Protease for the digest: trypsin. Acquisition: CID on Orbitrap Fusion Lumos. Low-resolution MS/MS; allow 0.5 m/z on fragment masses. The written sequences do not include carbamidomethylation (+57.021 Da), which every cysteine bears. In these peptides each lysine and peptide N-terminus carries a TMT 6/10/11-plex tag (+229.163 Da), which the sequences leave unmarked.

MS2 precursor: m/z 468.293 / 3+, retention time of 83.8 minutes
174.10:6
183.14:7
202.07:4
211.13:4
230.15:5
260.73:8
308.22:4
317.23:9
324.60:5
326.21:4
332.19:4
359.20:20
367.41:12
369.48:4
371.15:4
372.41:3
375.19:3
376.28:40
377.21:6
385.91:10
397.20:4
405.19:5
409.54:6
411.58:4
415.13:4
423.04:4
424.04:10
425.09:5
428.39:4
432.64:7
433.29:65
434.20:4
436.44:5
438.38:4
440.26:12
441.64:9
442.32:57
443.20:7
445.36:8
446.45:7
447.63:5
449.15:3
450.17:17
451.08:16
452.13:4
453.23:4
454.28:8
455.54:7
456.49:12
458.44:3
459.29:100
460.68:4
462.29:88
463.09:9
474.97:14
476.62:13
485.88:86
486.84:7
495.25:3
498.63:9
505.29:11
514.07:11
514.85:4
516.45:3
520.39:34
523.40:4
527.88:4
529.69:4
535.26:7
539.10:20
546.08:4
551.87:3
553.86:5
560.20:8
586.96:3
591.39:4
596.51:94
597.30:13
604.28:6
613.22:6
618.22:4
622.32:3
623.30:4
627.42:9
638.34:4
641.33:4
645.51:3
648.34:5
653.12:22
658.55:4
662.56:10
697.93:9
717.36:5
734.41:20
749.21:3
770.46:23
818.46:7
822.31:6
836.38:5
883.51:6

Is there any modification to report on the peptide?
No modification to report.

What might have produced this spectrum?
- LQIGELSGK - high

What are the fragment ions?
317.23 [y4(2+)]; 359.20 [y1-NH3]; 376.28 [y1]; 377.21 [y1 iso1]; 385.91 [b5(2+)]; 433.29 [y2]; 434.20 [y2 iso1]; 442.32 [b6(2+)]; 462.29 [precursor-H2O(3+)]; 485.88 [b7(2+)]; 505.29 [b8-H2O(2+)]; 520.39 [y3]; 641.33 [b4]; 770.46 [b5]; 883.51 [b6]

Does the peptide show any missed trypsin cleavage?
None were missed.

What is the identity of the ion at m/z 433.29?
The ion at m/z 433.29 is y2, corresponding to the last 2 residues (GK), charge 1+.